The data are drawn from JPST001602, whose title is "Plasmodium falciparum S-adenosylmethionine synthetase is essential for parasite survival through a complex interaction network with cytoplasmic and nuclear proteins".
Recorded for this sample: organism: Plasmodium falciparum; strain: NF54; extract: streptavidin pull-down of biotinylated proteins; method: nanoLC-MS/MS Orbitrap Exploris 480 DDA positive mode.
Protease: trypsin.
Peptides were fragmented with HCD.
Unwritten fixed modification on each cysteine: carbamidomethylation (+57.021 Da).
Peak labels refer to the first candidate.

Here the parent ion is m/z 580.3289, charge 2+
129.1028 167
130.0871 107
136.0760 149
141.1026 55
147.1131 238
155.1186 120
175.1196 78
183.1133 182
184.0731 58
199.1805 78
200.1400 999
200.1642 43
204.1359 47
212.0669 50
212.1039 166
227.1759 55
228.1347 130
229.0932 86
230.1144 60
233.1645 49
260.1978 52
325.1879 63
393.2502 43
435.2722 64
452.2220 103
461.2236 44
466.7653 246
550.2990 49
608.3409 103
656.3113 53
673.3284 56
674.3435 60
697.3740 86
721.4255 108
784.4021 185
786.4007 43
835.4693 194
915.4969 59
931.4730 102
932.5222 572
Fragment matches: 129.1028 y1-H2O+, 130.0871 y1-NH3+, 147.1131 y1+, 200.1400 a2+, 212.1039 PN internal, 228.1347 b2+, 260.1978 y2+, 325.1879 b3+, 466.7653 y8++, 608.3409 y5+, 673.3284 PNLSNF internal, 721.4255 y6+, 835.4693 y7+, 915.4969 y8-NH3+, 932.5222 y8+
Top candidate: NIPNLSNFLK
Assignment confidence: 99%
Molecular formula: C53H86N14O15 | Share of listed intensity explained: 63%
Another precursor seems to contribute: NNFSFDFLR (2+, m/z 580.28): 175.1196 y1+, 229.0932 b2+, 435.2722 y3+, 550.2990 y4+, 784.4021 y6+, 931.4730 y7+